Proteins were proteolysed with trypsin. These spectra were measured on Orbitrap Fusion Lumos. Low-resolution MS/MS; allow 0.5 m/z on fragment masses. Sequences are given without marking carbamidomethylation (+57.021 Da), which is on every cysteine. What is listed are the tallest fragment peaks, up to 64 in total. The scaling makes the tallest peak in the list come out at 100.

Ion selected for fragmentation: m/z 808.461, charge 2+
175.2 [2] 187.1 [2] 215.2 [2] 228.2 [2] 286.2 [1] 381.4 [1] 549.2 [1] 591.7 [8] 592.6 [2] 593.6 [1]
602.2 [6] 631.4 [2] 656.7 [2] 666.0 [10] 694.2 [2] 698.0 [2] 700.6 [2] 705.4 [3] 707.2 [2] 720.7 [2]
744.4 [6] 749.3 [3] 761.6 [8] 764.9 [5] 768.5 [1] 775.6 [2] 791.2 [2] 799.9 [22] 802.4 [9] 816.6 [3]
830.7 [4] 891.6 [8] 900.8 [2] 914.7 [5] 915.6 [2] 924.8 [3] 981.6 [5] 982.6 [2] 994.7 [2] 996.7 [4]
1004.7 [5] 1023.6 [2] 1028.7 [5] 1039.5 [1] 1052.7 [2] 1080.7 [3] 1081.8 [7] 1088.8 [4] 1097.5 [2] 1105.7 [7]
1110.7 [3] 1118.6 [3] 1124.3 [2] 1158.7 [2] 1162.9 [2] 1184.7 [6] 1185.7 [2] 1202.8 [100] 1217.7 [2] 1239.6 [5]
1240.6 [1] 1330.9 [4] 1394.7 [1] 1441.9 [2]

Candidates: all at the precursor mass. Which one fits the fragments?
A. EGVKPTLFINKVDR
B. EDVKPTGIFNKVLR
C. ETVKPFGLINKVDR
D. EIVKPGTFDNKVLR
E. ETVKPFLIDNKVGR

Best fit: A
Number of matched b and y ions: 13 for A, 3 for B, 6 for C, 4 for D and 5 for E.

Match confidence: very strong
Peaks accounted for: y1 at 175.2, b3 at 286.2, y5 at 631.4, y11^2 at 666.0, y6 at 744.4, precursor-H2O^2 at 799.9, y7 at 891.6, y8 at 1004.7, b10-H2O at 1081.8, y9 at 1105.7, y10-H2O at 1184.7, y10 at 1202.8, y11 at 1330.9, b13 at 1441.9